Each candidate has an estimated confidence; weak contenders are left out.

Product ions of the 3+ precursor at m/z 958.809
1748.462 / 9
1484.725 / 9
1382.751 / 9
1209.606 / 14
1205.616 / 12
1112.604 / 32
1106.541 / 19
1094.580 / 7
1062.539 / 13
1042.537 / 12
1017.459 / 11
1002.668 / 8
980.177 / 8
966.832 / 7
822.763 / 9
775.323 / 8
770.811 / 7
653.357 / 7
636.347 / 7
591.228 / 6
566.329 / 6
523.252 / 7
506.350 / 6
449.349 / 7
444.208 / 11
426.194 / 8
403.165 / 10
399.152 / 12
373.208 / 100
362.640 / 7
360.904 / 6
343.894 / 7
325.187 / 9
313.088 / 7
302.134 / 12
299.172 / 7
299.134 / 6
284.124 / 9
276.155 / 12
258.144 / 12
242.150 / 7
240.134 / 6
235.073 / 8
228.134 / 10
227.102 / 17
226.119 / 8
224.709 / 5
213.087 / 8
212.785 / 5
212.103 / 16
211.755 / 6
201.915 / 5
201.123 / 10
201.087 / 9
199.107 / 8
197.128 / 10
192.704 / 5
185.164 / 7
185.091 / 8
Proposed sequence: ATEAAMEALESPNIQLVSM(ox)ITEGVPEK, 90%
Modifications: oxidation on M19; Molecular formula: C122H204N30O45S2; Calculated monoisotopic mass: 2873.4038 Da; Share of listed intensity explained: 42%; Cleavages seen: 8 of 26; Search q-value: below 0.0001; Protein: Citrate lyase, subunit2 (CT1088, Q8KDG2); Organism: Chlorobaculum tepidum; Observed mass: 2873.405 Da
Peak assignments: y2-H2O at 258.144; y2 at 276.155; b3-H2O at 284.124; int SPN at 299.134; b3 at 302.134; int PNI at 325.187; y3 at 373.208; int EAAM at 403.165; b5-H2O at 426.194; b5 at 444.208; int PNIQL at 566.329; b8 at 775.323; b10 at 1017.459; y10-CH4SO at 1042.537; y10 at 1106.541; y11 at 1205.616; y13-CH4SO at 1382.751

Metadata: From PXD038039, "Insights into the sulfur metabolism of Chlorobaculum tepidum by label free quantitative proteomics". Organism: Chlorobaculum tepidum TLS. Digestion was done with trypsin. How were the ions fragmented? By HCD.